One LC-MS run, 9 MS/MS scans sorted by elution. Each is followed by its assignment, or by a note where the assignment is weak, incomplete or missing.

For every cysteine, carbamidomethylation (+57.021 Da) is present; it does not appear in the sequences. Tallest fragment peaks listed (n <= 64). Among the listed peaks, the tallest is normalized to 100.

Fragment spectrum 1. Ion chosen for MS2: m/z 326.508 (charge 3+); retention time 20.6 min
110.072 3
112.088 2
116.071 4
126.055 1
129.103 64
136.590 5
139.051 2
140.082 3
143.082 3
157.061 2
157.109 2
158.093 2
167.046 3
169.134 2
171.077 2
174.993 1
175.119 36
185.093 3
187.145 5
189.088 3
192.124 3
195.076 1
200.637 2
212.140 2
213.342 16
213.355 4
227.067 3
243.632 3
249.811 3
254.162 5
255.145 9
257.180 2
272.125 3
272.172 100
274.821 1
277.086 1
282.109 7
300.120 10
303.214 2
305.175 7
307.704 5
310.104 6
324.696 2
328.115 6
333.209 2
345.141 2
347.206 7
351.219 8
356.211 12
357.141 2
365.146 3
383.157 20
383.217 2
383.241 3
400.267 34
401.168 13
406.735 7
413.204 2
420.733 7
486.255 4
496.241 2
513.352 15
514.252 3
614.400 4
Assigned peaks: 175.119: y1+ +R; 272.172: y2+ +P; 136.590: y2++; 400.267: y3+ +K; 200.637: y3++; 513.352: y4+ +I; 257.180: y4++; 614.400: y5+ +T; 307.704: y5++; 351.219: y6++ +S; 277.086: b2+ +M(+15.99)E; 157.109: y1-H2O+; 158.093: y1-NH3+; 254.162: y2-H2O+; 255.145: y2-NH3+; 383.241: y3-NH3+; 192.124: y3-NH3++; 406.735: y7-H2O++; 300.120: b3-CH4SO+; 401.168: b4-CH4SO+; 514.252: b5-CH4SO+; 305.175: precursor-CH4SO+++; 171.077: internal ST-H2O; 189.088: internal ST; 112.088: immonium R-NH3
Peptide call: M(+15.99)ESTIKPR
Probability: 0.99
Next best: none in contention
Matched intensity: 56%

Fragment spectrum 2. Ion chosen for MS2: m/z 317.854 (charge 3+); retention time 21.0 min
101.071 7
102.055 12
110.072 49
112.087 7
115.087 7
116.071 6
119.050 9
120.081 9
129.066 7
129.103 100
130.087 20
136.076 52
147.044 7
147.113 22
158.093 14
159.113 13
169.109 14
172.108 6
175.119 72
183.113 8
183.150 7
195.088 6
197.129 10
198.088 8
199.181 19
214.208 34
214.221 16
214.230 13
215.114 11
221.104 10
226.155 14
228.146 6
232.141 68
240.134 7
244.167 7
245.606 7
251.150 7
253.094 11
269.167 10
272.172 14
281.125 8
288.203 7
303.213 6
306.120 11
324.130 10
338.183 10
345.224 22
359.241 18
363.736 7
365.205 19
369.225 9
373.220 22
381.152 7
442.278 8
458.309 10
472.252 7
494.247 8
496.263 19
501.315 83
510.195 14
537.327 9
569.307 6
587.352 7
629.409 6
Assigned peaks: 175.119: y1+ +R; 288.203: y2+ +L; 359.241: y3+ +A; 458.309: y4+ +V; 587.352: y5+ +E; 228.146: b2+ +RA; 365.205: b3+ +H; 494.247: b4+ +E; 158.093: y1-NH3+; 102.055: immonium E; 110.072: immonium H; 112.087: immonium R-NH3
Peptide call: RAHEVALR
Probability: 0.99
Next best: none in contention
Matched intensity: 22%

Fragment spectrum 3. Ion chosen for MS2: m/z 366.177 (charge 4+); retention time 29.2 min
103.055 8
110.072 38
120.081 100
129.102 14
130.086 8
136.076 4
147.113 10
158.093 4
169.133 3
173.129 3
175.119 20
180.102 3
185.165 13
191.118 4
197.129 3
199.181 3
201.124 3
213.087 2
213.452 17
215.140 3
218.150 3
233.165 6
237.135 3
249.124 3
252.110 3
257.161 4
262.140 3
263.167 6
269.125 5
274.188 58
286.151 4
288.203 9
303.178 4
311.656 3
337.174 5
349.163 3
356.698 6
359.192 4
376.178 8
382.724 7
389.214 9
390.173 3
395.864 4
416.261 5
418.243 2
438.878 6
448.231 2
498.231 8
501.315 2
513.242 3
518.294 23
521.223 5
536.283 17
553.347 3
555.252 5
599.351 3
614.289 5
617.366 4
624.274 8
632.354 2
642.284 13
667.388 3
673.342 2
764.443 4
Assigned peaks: 175.119: y1+ +R; 274.188: y2+ +V; 389.214: y3+ +D; 536.283: y4+ +F; 673.342: y5+ +H; 337.174: y5++; 395.864: y10+++; 438.878: y11+++ +E; 158.093: y1-NH3+; 257.161: y2-NH3+; 513.242: b4-NH3+; 249.124: a2+; 213.087: internal PD; 286.151: internal ER; 498.231: internal ERPD; 110.072: immonium H; 120.081: immonium F
Peptide call: FERPDGSHFDVR
Probability: 0.99
Next best: none in contention
Matched intensity: 53%

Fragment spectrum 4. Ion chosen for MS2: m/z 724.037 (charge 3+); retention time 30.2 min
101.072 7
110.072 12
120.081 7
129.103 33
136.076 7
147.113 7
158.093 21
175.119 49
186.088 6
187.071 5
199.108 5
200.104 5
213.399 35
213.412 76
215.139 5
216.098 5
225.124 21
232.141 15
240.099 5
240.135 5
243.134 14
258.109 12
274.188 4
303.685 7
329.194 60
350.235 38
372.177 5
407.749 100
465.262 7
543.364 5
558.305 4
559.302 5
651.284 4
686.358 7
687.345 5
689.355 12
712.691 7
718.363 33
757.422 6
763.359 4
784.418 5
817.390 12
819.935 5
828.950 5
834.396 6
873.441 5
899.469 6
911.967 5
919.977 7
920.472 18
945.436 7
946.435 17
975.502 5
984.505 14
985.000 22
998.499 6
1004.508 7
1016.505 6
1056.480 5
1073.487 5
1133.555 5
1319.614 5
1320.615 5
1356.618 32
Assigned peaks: 175.119: y1+ +R; 274.188: y2+ +V; 543.364: y5+ +VGL; 350.235: y6++ +R; 407.749: y7++ +D; 465.262: y8++ +D; 186.088: b2+ +NA; 1356.618: b12+; 998.499: b18++; 784.418: y13-NH3++; 819.935: y14-NH3++; 919.977: y16-H2O++; 920.472: y16-NH3++; 984.505: y17-NH3++; 158.093: a2+; 718.363: precursor-NH3+++; 101.072: immonium Q; 985.000: y17-NH3++ isotope
Peptide call: NAQSNALQEREDDRVGLVR
Probability: 0.90
Next best: none in contention
Matched intensity: 43%

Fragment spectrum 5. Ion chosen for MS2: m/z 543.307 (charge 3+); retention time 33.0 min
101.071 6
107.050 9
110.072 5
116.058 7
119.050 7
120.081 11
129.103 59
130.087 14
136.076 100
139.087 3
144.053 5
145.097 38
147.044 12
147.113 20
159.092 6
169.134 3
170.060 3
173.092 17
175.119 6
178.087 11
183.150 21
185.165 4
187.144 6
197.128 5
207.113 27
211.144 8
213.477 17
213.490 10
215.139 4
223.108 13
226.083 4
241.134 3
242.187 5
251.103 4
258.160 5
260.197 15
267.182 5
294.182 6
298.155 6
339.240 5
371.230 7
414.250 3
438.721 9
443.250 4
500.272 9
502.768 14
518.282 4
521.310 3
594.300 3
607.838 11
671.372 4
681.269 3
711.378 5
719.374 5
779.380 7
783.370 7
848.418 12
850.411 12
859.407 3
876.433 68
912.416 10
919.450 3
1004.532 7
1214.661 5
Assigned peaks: 175.119: y1+ +R; 594.300: y5+; 779.380: y7+ +GQ; 876.433: y8+ +P; 438.721: y8++; 1004.532: y9+ +K; 502.768: y9++; 1214.661: y11+ +PI; 607.838: y11++; 414.250: b3+ +KWV; 859.407: y8-NH3+; 298.155: b2-NH3+; 339.240: internal PIK; 101.071: immonium Q; 120.081: immonium F; 159.092: immonium W
Peptide call: KWVPIKPGQQGFSR
Probability: 0.90
Next best: none in contention
Matched intensity: 23%

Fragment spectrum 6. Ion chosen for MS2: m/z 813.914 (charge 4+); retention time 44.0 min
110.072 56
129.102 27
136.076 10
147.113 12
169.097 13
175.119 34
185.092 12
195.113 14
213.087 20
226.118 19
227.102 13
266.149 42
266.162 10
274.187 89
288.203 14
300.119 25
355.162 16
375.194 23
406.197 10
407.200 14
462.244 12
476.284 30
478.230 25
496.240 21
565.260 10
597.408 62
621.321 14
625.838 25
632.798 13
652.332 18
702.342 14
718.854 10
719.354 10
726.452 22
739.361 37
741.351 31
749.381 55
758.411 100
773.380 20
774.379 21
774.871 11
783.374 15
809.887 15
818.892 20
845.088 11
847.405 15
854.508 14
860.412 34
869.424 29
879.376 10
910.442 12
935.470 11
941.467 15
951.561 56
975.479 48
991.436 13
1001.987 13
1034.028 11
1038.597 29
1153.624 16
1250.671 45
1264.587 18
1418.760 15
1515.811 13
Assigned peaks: 175.119: y1+ +R; 288.203: y2+ +L; 597.408: y5+ +PLV; 726.452: y6+ +E; 854.508: y7+ +Q; 951.561: y8+ +P; 476.284: y8++; 1038.597: y9+ +S; 1153.624: y10+ +D; 1250.671: y11+ +P; 625.838: y11++; 1418.760: y13+ +PA; 1515.811: y14+ +P; 758.411: y14++; 621.321: b6+; 749.381: b7+ +Q; 375.194: b7++; 975.479: b9+ +PE; 783.374: b15++; 818.892: b16++ +A; 869.424: b17++ +T; 1001.987: b20++ +PPA; 774.379: b15-H2O++; 774.871: b15-NH3++; 809.887: b16-H2O++; 860.412: b17-H2O++; 169.097: internal PA; 185.092: internal PS; 195.113: internal PP; 213.087: internal PD; 226.118: internal QP; 227.102: internal PE; 266.149: internal PPA; 300.119: internal PDS; 355.162: internal QPE; 478.230: internal PPAPD; 565.260: internal PPAPDS; 110.072: immonium H
Peptide call: HRGQAAQPEPSTGFTATPPAPDSPQEPLVLR
Probability: 0.99
Next best: none in contention
Matched intensity: 69%

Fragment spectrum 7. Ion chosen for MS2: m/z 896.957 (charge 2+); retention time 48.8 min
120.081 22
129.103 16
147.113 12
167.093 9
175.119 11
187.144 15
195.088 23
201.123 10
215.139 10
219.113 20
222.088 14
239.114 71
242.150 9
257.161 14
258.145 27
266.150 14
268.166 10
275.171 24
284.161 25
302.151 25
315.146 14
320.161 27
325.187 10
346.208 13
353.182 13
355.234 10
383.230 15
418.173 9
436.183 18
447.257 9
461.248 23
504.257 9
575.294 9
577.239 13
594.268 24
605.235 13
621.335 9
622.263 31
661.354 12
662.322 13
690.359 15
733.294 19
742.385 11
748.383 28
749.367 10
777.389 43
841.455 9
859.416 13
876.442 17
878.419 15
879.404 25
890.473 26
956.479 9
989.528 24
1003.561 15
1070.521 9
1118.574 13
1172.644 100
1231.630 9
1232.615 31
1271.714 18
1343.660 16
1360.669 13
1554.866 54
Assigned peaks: 147.113: y1+ +K; 275.171: y2+ +Q; 346.208: y3+ +A; 661.354: y6+ +SLD; 748.383: y7+ +S; 876.442: y8+ +Q; 989.528: y9+ +L; 1118.574: y10+ +E; 1232.615: y11+ +N; 1360.669: y12+ +Q; 219.113: b2+ +FA; 320.161: b3+ +T; 129.103: y1-H2O+; 257.161: y2-H2O+; 258.145: y2-NH3+; 859.416: y8-NH3+; 302.151: b3-H2O+; 120.081: immonium F
Peptide call: FATLQNELQSSLDAQK
Probability: 0.99
Next best: none in contention
Matched intensity: 29%

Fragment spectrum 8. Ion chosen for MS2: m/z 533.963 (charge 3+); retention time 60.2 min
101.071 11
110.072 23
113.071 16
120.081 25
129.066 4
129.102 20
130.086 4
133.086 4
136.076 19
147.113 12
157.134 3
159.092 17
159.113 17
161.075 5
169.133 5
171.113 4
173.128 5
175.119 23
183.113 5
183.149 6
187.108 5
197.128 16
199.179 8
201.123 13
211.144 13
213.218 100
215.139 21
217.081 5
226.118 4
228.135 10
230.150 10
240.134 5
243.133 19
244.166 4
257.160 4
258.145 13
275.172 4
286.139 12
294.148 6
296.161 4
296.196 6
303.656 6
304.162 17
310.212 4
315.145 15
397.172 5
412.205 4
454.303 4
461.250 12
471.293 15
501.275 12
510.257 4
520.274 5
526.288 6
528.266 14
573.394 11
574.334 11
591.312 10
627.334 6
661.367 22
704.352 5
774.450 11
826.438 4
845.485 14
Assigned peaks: 147.113: y1+ +K; 275.172: y2+ +Q; 461.250: y3+ +W; 574.334: y4+ +L; 661.367: y5+ +S; 774.450: y6+ +L; 845.485: y7+ +A; 243.133: b2+ +LE; 528.266: b5+ +LGD; 627.334: b6+ +V; 129.102: y1-H2O+; 130.086: y1-NH3+; 257.160: y2-H2O+; 258.145: y2-NH3+; 510.257: b5-H2O+; 215.139: a2+; 286.139: internal LGD; 101.071: immonium Q; 159.092: immonium W
Peptide call: LELGDVQALSLWQK
Probability: 0.99
Next best: none in contention
Matched intensity: 32%

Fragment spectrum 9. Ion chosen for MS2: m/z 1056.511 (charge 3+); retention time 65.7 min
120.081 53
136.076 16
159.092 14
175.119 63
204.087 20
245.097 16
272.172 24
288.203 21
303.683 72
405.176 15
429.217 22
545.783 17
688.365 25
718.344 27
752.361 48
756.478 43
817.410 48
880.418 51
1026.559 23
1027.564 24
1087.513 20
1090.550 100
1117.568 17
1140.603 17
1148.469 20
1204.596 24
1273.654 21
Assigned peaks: 175.119: y1+ +R; 752.361: y6+; 880.418: y7+ +Q; 1090.550: y9+ +PI; 545.783: y9++; 1204.596: y10+ +N; 405.176: b4+; 718.344: b7+ +ALE; 817.410: b8+ +V; 688.365: y6-CH4SO+; 1026.559: y9-CH4SO+; 1140.603: y10-CH4SO+; 120.081: immonium F; 1027.564: y9-CH4SO+ isotope
Peptide call: AFADALEVIPMALSENSGM(+15.99)NPIQTM(+15.99)TEVR
Probability: 0.55
Next best: AFADALEVIPM(+15.99)ALSENSGMNPIQTM(+15.99)TEVR (prob. 0.35)

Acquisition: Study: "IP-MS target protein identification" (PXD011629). Recorded for this sample: material: SDS-PAGE gel band of immunoprecipitate; treatment: immunoprecipitation with monoclonal antibody; extract: antibody pull-down, in-gel digest. Proteolysis was carried out with trypsin. These are HCD spectra.